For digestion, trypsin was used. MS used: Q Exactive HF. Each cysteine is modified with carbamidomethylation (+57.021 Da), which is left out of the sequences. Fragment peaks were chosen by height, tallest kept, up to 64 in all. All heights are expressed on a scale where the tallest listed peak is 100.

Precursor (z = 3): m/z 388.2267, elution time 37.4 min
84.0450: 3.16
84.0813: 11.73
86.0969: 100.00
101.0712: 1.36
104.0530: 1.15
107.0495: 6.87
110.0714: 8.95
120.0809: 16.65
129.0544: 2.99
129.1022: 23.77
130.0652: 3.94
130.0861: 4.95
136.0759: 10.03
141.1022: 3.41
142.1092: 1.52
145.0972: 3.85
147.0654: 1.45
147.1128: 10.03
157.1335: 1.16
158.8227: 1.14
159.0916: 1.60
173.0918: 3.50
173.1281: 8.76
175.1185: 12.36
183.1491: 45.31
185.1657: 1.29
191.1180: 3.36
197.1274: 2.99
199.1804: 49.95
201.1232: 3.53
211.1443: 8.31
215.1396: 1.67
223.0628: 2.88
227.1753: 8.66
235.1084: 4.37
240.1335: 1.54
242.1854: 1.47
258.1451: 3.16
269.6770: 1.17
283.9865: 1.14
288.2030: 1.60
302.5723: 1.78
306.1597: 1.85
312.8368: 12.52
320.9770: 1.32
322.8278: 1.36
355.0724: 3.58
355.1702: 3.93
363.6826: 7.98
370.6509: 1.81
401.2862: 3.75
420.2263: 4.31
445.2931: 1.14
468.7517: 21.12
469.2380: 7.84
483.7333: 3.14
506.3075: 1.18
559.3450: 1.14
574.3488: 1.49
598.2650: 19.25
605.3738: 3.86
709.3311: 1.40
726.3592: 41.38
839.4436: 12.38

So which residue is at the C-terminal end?
The residue is arginine (R).

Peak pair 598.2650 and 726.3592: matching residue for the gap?
The gap amounts to 128.0942; the matching residue is lysine (K) at residue mass 128.0950.

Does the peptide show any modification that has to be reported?
No, there is none to report.

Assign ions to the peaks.
175.1185 (y1 +R), 306.1597 (y2 +M), 598.2650 (y4 +EY), 726.3592 (y5 +K), 363.6826 (y5²⁺), 839.4436 (y6 +I), 420.2263 (y6²⁺), 468.7517 (y7²⁺ +P), 312.8368 (y7³⁺), 227.1753 (b2 +LI), 709.3311 (y5-NH3), 355.1702 (y5-NH3²⁺), 199.1804 (a2), 183.1491 (int. IP-CO), 211.1443 (int. IP), 240.1335 (int. KE-H2O), 242.1854 (int. IK), 258.1451 (int. KE), 84.0450 (imm. E-H2O), 84.0813 (imm. K-NH3), 86.0969 (imm. L/I), 104.0530 (imm. M), 136.0759 (imm. Y)

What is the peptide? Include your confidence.
LIPIKEYMR
Probability correct: 0.99